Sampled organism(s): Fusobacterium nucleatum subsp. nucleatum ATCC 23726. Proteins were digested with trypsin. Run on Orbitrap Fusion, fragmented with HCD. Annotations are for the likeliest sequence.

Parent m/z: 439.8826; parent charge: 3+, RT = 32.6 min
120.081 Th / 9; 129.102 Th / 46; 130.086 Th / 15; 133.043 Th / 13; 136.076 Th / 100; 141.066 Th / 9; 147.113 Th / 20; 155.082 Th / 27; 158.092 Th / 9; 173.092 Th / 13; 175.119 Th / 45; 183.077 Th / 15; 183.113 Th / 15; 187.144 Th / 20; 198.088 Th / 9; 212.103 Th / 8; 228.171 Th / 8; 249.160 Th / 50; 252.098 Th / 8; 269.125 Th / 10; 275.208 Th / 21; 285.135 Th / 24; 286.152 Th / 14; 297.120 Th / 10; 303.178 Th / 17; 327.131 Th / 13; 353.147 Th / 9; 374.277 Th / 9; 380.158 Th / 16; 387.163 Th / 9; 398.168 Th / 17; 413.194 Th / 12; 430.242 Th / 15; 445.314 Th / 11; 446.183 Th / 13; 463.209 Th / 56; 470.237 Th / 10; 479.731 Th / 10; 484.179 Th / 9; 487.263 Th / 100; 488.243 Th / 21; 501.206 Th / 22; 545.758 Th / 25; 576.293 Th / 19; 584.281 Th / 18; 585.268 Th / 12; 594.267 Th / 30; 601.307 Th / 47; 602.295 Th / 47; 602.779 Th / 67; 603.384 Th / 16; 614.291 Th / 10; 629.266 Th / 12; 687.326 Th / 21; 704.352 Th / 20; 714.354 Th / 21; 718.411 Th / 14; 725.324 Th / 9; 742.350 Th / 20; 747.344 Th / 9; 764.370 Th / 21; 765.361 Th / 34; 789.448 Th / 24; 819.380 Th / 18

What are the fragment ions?
imm C(cam) (133.043); y_1-NH3 (158.092); y_1 (175.119); y_2-NH3 (286.152); y_2 (303.178); int DRD (387.163); y_3-NH3 (446.183); y_3 (463.209); y_7-NH3++ (479.731); y_7++ (488.243); int NDRD (501.206); y_8++ (545.758); y_4 (576.293); y_9-NH3++ (594.267); y_9++ (602.779); b_5 (614.291); y_5-NH3 (687.326); y_5 (704.352); a_6 (714.354); b_6-NH3 (725.324); b_6 (742.350); y_6 (819.380)

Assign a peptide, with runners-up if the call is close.
LNDRDQLC[Carbamidomethyl]QR
Match confidence: almost certain, 99%
Other possibilities: none close
Another precursor seems to contribute: EANTIADGTAVKK/3 at m/z 439.91, with y_1 (147.113); y_2 (275.208); y_3 (374.277); y_4 (445.314); y_6 (603.384); y_7 (718.411); y_8 (789.448)